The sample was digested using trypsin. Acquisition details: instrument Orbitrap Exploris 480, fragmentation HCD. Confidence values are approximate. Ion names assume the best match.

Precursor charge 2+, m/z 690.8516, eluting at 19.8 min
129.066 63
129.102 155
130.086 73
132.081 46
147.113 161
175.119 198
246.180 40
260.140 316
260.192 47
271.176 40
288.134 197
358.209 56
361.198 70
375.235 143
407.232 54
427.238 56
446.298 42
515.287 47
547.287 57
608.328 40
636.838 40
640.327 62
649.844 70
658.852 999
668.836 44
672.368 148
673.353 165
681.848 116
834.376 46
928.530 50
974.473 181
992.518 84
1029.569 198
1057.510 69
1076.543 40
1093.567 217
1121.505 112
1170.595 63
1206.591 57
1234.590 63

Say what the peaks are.
147.113  y1
407.232  y3
992.518  y8
1093.567  y9
547.287  y9^2+
640.327  y10^2+
288.134  b2
974.473  b8
1121.505  b9
1234.590  b10
129.102  y1-18
130.086  y1-17
1029.569  y9-64
1076.543  y9-17
515.287  y9-64^2+
608.328  y10-64^2+
1057.510  b9-64
1170.595  b10-64
260.140  a2
1206.591  a10
658.852  precursor-64^2+
681.848  precursor-18^2+

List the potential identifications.
TWTSLRNDM[+15.9949]IK
Estimated confidence: 0.99

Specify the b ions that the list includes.
b2, b8, b9 and b10.